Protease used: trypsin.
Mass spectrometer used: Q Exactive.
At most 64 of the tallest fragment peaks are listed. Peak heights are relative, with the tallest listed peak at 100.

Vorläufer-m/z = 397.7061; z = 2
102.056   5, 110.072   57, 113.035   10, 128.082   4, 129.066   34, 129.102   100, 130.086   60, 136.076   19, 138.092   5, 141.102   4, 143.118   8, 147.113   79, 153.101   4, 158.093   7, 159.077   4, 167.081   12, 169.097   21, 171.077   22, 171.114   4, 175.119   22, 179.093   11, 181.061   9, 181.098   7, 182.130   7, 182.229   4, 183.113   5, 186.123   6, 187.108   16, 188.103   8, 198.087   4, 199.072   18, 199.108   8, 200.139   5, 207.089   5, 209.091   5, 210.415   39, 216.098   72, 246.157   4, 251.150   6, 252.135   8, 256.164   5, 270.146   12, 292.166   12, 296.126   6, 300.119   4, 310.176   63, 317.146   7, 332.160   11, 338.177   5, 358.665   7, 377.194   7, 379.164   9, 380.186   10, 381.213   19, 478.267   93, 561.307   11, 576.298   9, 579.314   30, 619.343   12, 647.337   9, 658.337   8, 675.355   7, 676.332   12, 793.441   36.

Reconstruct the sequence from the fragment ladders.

For precursor m/z 397.7061 and charge 2+: neutral mass 793.398 Da.

y fragments, read from the C-terminus, starting with one water and one proton (19.018):
y1 147.113: +128.095 = K
y2 310.176: +163.063 = Y
y3 381.213: +71.037 = A
y4 478.267: +97.054 = P
y5 579.314: +101.047 = T
The last y ion falls 215.09 short of MH+, which corresponds to a gap, perhaps N + T, or Q + S

Stepping through the b ions from the N-terminus, beginning from a proton (1.007):
b2 216.098: +215.091 = a gap, perhaps N + T, or Q + S
b3 317.146: +101.048 = T

Together the steps give [gap 215.091]TPAYK, with each open stretch written as its mass.

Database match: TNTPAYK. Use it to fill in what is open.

215.091: TN, 215.091 by calculation
Its calculated mass is 793.397 Da, and the precursor gives 793.398.

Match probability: 0.99
Identified fragments: 129.10 (y1-H2O), 130.09 (y1-NH3), 136.08 (immonium Y), 141.10 (internal PA-CO), 147.11 (y1), 169.10 (internal PA), 171.11 (internal TP-CO), 181.10 (internal TP-H2O), 188.10 (a2), 198.09 (b2-H2O), 199.07 (b2-NH3), 199.11 (internal TP), 216.10 (b2), 252.14 (internal TPA-H2O), 270.15 (internal TPA), 292.17 (y2-H2O), 300.12 (b3-NH3), 310.18 (y2), 317.15 (b3), 332.16 (internal PAY), 338.18 (y6-H2O^2), 381.21 (y3), 478.27 (y4), 561.31 (y5-H2O), 579.31 (y5), 676.33 (y6-NH3)